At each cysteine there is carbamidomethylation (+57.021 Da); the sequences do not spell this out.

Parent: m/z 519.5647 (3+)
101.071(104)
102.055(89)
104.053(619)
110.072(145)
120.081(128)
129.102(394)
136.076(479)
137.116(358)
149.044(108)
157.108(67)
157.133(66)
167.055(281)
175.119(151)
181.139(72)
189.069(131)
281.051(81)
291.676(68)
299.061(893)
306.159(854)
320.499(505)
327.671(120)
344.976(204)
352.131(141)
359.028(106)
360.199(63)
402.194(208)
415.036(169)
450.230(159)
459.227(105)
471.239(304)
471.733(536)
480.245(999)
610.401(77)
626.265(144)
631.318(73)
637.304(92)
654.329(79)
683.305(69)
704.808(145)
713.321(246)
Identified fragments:
- y1, 175.119
- y2, 306.159
- y7^2, 480.245
- y11^2, 713.321
- b2, 189.069
- b3, 352.131
- b10^2, 626.265
- y1-H2O, 157.108
- y7-H2O^2, 471.239
- y7-NH3^2, 471.733
- y11-NH3^2, 704.808
- int. PRERD, 654.329
- immonium E, 102.055
- immonium M, 104.053
- immonium Y, 136.076
Top hit: MGYMDPRERDMR, almost certain
Mods: none; Calculated monoisotopic mass: 1555.6694 Da; Protein: Splicing factor, proline- and glutamine-rich (SFPQ, P23246); Organism: Homo sapiens; Observed mass: 1555.672 Da

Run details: The sample is from Homo sapiens. Conditions of this sample: strain: MCF-7; material: cell lysate; method: SILAC, Q Exactive; silac pair: MCF-7 vs MCF-7 control. Proteins were digested with trypsin. Note that fragmentation was by HCD.